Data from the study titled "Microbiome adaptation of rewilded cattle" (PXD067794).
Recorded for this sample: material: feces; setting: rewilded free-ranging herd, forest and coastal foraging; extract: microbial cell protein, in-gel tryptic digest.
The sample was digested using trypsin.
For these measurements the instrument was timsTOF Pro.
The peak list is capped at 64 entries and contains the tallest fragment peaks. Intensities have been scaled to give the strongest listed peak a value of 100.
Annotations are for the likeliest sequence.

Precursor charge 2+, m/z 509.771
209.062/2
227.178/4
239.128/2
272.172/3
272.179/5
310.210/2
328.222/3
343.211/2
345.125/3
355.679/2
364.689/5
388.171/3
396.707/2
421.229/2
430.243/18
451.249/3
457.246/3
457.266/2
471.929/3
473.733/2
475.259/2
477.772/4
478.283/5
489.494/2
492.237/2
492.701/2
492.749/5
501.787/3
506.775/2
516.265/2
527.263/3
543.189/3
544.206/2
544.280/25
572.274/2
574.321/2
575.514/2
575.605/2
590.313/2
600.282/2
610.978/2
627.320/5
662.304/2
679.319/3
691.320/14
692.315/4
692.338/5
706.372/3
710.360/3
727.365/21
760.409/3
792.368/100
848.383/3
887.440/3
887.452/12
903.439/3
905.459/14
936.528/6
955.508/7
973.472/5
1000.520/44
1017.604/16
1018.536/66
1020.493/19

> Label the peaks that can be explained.
272.172 y2; 343.211 y3; 430.243 y4; 544.280 y5; 691.320 y6; 792.368 y7; 905.459 y8; 227.178 b2; 328.222 b3; 475.259 b4; 527.263 y5-NH3; 627.320 y6-CH4SO; 388.171 y7-NH3^2+; 887.440 y8-H2O; 310.210 b3-H2O; 457.246 b4-H2O; 572.274 b5-NH3; 477.772 precursor-CH4SO^2+; 1018.536 precursor

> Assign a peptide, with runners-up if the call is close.
  LLTM(+15.99)NSAPR (99%)

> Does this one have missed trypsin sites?
None present.